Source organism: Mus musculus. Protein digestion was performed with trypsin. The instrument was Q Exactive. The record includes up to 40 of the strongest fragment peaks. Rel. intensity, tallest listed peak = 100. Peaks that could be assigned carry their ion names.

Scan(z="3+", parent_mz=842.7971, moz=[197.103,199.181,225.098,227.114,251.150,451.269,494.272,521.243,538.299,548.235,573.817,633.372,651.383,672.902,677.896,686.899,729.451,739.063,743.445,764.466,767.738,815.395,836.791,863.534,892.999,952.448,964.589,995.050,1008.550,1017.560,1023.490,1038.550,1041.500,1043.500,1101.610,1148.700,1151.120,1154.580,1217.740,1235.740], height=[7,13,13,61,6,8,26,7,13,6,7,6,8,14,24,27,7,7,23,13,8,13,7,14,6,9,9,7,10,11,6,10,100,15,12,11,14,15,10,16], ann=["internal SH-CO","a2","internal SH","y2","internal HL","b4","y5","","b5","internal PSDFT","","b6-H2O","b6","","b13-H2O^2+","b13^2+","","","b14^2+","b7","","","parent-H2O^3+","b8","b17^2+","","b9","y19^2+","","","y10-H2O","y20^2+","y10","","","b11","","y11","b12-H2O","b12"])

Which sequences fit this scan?
LLSHSLLVTLASHLPSDFTPAVHA (firm)

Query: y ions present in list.
y2, y5, y10, y11, y19 and y20.

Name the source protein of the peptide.
Hemoglobin subunit alpha (HBA, P01966, Bos taurus), residues 101 to 124.

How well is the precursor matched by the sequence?
The computed m/z is 842.7953; the error is therefore +2.1 ppm.